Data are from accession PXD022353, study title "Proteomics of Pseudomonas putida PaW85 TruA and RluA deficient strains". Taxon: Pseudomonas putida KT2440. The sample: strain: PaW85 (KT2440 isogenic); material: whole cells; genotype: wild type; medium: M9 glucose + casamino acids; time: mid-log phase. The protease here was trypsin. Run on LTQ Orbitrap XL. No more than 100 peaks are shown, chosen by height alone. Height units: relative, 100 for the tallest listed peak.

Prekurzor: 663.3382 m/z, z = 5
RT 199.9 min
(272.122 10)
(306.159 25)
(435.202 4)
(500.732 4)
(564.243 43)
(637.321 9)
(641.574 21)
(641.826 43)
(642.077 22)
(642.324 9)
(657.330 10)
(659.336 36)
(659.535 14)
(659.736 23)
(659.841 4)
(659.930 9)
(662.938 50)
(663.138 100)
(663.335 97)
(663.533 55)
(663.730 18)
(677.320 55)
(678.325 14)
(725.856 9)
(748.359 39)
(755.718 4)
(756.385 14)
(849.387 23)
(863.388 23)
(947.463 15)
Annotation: 306.159: y2 +MR, 435.202: y3 +E, 564.243: y4 +E, 677.320: y5 +L, 748.359: y6 +A, 863.388: y7 +D, 500.732: y8^2 +H, 657.330: y11^2 +TLV, 725.856: y12^2 +H, 756.385: y20^3, 272.122: b3-H2O, 659.736: p-H2O^5, 659.930: p-NH3^5, 663.335: p^5, 663.533: p^5 13C, 663.730: p^5 13C2, 678.325: y5 13C
Peptide: STTLKEASDLSNKEGTLSHTLVHDALEEMR - probable
Theoretical neutral mass: 3311.6303 Da
Mass error: +7.3 ppm
Backbone bonds with an ion: 10 of 29
Protein match: Biopolymer transport protein ExbB (exbB, A0AAP9SS09)
Protein positions: 154-183
Taxon: Pseudomonas putida